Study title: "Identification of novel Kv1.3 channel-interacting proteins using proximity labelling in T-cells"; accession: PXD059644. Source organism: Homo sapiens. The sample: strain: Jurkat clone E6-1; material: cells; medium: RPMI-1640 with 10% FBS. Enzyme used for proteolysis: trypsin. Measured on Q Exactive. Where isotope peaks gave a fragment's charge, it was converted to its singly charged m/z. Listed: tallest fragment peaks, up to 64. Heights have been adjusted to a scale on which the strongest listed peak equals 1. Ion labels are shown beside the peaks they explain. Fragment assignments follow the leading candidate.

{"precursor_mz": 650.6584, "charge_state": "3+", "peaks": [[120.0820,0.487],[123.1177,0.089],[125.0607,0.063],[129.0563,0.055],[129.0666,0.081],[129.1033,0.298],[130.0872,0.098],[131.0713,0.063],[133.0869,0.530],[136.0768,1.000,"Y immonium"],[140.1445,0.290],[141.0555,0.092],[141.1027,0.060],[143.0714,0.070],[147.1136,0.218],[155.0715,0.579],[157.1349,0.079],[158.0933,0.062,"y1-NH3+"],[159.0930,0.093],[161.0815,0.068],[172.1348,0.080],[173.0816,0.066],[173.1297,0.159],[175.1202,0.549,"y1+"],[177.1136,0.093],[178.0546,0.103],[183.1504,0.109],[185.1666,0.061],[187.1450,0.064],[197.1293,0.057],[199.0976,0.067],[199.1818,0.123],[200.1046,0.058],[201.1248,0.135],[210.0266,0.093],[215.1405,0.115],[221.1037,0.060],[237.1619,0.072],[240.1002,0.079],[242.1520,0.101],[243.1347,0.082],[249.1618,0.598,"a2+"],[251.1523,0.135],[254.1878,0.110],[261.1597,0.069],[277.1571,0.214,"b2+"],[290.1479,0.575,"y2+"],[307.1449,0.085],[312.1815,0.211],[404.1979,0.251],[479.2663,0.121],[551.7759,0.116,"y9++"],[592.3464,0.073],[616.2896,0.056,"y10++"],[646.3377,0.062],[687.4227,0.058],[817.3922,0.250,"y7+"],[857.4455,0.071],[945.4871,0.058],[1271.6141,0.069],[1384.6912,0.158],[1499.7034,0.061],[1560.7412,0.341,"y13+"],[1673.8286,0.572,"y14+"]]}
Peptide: YLLSLEEERPALMDDR (confidence 90%)
Chemical formula: C84H136N22O29S | Bond coverage: 7 of 15 | Organism: Homo sapiens | Observed mass: 1948.953 Da | Order taken from the database: Y1-L2, S4-E6, E8-R9, P10-D14